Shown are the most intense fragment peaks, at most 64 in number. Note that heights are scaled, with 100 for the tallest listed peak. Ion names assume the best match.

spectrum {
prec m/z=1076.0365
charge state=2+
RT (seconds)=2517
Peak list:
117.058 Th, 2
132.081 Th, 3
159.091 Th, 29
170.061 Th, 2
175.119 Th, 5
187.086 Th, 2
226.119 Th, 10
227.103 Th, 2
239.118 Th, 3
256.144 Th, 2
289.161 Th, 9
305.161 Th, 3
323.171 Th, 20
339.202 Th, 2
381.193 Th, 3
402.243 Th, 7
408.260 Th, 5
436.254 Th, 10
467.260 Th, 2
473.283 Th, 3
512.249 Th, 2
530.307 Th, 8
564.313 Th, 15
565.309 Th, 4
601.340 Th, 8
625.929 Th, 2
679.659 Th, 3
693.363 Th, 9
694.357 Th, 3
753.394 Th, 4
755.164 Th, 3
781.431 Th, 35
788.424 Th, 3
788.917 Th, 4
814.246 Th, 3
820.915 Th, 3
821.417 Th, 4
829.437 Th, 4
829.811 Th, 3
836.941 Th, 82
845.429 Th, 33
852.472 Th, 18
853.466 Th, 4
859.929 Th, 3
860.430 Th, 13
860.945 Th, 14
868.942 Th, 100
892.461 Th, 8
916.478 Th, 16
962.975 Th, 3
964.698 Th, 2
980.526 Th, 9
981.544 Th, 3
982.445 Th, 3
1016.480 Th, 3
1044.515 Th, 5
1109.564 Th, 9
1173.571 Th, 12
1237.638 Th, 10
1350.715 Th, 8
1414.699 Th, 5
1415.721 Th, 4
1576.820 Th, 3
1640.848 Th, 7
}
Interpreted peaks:
ion	m/z
y1+ +R	175.119
y2+ +N	289.161
y3+ +L	402.243
y4+ +A	473.283
y5+ +G	530.307
y6+ +A	601.340
y8+ +PM(ox)	845.429
y9+ +A	916.478
y10+ +Q	1044.515
y11+ +E	1173.571
y13+ +LQ	1414.699
y16++ +PPQ	868.942
b4+	512.249
y8-CH4SO+	781.431
y9-CH4SO+	852.472
y10-CH4SO+	980.526
y11-CH4SO+	1109.564
y13-CH4SO+	1350.715
y16-CH4SO++	836.941
y16-H2O++	859.929
y16-NH3++	860.430
internal PQ	226.119
internal PPQ	323.171
internal PQL	339.202
internal WPP	381.193
internal PPQL	436.254
internal PQLQ	467.260
internal PPQLQ	564.313
W immonium	159.091
Call: EVWPPQLQEQAPM(ox)AGALNR [99%]
Mods: oxidation on M13
Molecular formula: C94H147N27O29S
Calculated monoisotopic mass: 2150.0579 Da
Share of listed intensity explained: 77%
Bonds covered: 13 of 18
Precursor neutral mass: 2150.058 Da

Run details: Biological source: Homo sapiens. Dissociation method: HCD.